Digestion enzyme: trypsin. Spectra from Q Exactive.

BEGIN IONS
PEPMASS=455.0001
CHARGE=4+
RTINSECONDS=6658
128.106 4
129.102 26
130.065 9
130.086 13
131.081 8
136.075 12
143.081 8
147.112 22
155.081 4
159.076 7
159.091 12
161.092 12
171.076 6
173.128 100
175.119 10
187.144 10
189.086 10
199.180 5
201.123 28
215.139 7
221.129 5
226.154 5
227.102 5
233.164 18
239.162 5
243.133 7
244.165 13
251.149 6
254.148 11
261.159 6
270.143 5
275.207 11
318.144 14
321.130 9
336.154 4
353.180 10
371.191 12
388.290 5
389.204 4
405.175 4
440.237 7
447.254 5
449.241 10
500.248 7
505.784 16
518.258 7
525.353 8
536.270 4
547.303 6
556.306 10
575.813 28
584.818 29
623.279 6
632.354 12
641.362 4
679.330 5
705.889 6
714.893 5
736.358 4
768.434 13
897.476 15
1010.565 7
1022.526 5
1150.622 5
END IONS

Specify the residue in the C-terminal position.
Lysine, K.

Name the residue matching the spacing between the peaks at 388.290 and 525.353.
The observed gap, 137.063, agrees with the residue mass of histidine (H), 137.059.

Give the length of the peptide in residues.
Length: 16 residues.

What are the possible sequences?
1. SISTFLGTLENEHLKK (confident)

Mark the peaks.
129.102 is y1-H2O, 130.086 is y1-NH3, 131.081 is internal-GT-CO, 147.112 is y1, 159.076 is internal-GT, 161.092 is internal-ST-CO, 171.076 is internal-ST-H2O, 173.128 is a2, 187.144 is internal-TL-CO, 189.086 is internal-ST, 201.123 is b2, 215.139 is internal-TL, 233.164 is internal-FL-CO, 243.133 is internal-LE, 251.149 is internal-HL, 261.159 is internal-FL, 270.143 is b3-H2O, 275.207 is y2, 318.144 is internal-STF-H2O, 336.154 is internal-STF, 371.191 is b4-H2O, 388.290 is y3, 389.204 is b4, 440.237 is y7-H2O(2+), 449.241 is y7(2+), 505.784 is y8(2+), 518.258 is b5-H2O, 525.353 is y4, 536.270 is b5, 547.303 is y9-H2O(2+), 556.306 is y9(2+), 575.813 is y10-H2O(2+), 584.818 is y10(2+), 632.354 is y11-H2O(2+), 641.362 is y11(2+), 705.889 is y12-H2O(2+), 714.893 is y12(2+), 768.434 is y6, 897.476 is y7, 1010.565 is y8, 1150.622 is y10-H2O

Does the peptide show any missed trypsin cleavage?
The number of missed sites is 1: after K15.

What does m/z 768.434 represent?
That's y6 at m/z 768.434, in other words the last 6 residues (NEHLKK), charge 1+.

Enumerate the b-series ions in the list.
b2, b4 and b5.

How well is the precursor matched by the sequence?
That is an error of -1.0 ppm, since the calculated m/z is 455.0005.